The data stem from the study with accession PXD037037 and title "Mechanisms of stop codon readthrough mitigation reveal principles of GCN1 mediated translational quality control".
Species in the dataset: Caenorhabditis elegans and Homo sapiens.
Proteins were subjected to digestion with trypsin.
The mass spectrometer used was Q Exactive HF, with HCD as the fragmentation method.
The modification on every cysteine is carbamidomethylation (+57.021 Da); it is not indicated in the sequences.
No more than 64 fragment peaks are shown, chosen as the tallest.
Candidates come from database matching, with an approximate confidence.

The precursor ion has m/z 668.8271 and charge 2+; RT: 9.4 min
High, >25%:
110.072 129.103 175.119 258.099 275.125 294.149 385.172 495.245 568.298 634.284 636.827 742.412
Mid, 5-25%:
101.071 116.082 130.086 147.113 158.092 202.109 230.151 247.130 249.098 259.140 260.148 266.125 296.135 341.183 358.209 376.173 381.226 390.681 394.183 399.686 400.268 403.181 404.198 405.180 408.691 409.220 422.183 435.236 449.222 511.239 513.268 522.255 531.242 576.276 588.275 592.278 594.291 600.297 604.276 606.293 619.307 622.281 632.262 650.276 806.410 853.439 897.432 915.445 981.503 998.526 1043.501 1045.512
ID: HHQQPTSVQM(+15.99)K (high)
Formula: C55H89N19O18S; Monoisotopic mass: 1335.6354 Da; Mass error: +3.2 ppm; Share of listed intensity explained: 56%; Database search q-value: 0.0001; Taxon: Caenorhabditis elegans
Identified fragments: 275.125 = b2, 110.072 = H immonium, 636.827 = prec-CH4SO^2, 129.103 = y1-H2O, 568.298 = y10-CH4SO^2, 385.172 = b3-H2O, 294.149 = y2, 742.412 = y7-CH4SO, 531.242 = b4, 147.113 = y1, 600.297 = y10^2, 806.410 = y7, 230.151 = y2-CH4SO, 247.130 = a2, 101.071 = Q immonium, 404.198 = y3-H2O, 915.445 = b8, 1043.501 = b9, 394.183 = int. HQQ, 405.180 = y3-NH3, 998.526 = y9-CH4SO, 403.181 = b3, 399.686 = b7-H2O^2, 130.086 = y1-NH3, 449.222 = b8-H2O^2, 358.209 = y3-CH4SO, 513.268 = int. PTSVQ, 522.255 = b9^2, 408.691 = b7^2, 897.432 = b8-H2O